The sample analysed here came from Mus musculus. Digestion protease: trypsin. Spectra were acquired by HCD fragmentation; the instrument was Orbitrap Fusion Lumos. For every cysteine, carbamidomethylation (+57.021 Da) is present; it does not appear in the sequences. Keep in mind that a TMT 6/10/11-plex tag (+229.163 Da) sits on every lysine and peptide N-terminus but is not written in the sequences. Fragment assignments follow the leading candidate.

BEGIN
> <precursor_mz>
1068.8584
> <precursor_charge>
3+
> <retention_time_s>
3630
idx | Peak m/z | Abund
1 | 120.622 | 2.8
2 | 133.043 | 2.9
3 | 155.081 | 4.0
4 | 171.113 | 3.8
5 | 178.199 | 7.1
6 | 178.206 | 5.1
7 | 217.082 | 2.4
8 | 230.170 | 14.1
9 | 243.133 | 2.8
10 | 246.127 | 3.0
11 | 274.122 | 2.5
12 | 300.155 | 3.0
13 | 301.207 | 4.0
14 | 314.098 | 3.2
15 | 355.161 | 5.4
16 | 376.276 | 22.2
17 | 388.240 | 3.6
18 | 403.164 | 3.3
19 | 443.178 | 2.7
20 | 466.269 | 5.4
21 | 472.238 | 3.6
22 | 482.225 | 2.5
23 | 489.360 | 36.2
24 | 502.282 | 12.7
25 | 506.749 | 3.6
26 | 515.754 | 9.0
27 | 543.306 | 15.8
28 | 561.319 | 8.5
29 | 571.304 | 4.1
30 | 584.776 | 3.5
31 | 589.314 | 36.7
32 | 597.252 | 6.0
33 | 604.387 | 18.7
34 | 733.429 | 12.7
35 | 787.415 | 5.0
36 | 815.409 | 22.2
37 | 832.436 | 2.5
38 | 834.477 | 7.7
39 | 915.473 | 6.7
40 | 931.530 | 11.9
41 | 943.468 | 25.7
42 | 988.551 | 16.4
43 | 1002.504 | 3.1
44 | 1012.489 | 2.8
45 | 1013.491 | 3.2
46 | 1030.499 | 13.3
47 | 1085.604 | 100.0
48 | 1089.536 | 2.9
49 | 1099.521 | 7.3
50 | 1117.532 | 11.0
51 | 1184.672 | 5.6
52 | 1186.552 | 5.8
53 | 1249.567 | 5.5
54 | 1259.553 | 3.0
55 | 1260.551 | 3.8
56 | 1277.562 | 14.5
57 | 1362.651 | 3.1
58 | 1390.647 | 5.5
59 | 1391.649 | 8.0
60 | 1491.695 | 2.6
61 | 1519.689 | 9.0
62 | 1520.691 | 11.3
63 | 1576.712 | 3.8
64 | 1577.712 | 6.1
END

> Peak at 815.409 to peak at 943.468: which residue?
The difference is 128.059, which corresponds to glutamine (Q), residue mass 128.059.

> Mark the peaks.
[(376.276, "y1 +K"), (489.360, "y2 +L"), (604.387, "y3 +D"), (733.429, "y4 +E"), (834.477, "y5 +T"), (931.530, "y6 +P"), (466.269, "y6++"), (988.551, "y7 +G"), (1085.604, "y8 +P"), (543.306, "y8++"), (1184.672, "y9 +V"), (301.207, "b1 +A"), (388.240, "b2 +S"), (502.282, "b3 +N"), (589.314, "b4 +S"), (815.409, "b6 +PE"), (943.468, "b7 +Q"), (1030.499, "b8 +S"), (1117.532, "b9 +S"), (1277.562, "b10 +C"), (1390.647, "b11 +L"), (1519.689, "b12 +E"), (1576.712, "b13 +G"), (571.304, "b4-H2O"), (1012.489, "b8-H2O"), (1099.521, "b9-H2O"), (1259.553, "b10-H2O"), (561.319, "a4"), (787.415, "a6"), (915.473, "a7"), (1002.504, "a8"), (1089.536, "a9"), (1249.567, "a10"), (1362.651, "a11"), (1491.695, "a12"), (155.081, "PG internal"), (171.113, "GL internal"), (217.082, "SE internal"), (243.133, "LE internal"), (246.127, "CL-CO internal"), (274.122, "CL internal"), (300.155, "LEG internal"), (355.161, "PEQ internal"), (403.164, "CLE internal"), (443.178, "PTED internal"), (482.225, "PGPTE internal"), (597.252, "PGPTED internal"), (133.043, "imm(C(cam))"), (230.170, "intact tag"), (1013.491, "b8-H2O iso1"), (1260.551, "b10-H2O iso1"), (1391.649, "b11 iso1"), (1520.691, "b12 iso1"), (1577.712, "b13 iso1")]

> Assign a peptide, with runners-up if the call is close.
1. ASNSPEQSSCLEGLDSEVPGPTEDLK, probability 0.99

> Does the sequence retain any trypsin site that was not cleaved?
Missed cleavages: none.